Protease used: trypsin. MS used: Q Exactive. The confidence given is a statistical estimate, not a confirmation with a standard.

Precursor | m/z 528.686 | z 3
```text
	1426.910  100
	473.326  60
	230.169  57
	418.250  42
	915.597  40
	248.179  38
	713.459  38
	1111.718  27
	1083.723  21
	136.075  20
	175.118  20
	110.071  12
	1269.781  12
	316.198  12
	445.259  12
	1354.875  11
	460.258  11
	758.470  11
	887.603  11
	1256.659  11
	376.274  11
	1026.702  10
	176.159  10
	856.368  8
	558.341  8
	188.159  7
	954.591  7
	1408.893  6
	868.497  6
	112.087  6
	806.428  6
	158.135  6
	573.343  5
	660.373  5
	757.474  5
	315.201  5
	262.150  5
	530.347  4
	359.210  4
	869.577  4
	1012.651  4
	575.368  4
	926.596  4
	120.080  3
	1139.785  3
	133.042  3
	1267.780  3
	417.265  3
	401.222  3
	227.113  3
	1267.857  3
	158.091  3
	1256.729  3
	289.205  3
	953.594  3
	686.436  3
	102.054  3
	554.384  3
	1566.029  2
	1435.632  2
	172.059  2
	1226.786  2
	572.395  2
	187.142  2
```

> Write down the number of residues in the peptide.
It has 8 residues.

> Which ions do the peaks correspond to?
376.27  y1 +K[TMT6plex]
473.33  y2 +P
572.40  y3 +V
1026.70  y5 +K[TMT6plex]P
1139.79  y6 +I
445.26  b2 +[TMT6plex]-SQ
558.34  b3 +I
915.60  b4 +K[TMT6plex]
1012.65  b5 +P
1111.72  b6 +V
554.38  y3-H2O
289.21  a1
417.27  a2
530.35  a3
887.60  a4
1083.72  a6
230.17  whole tag

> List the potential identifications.
[TMT6plex]-SQIK[TMT6plex]PVPK[TMT6plex]
Confidence: high, 99%
Could also be: none in contention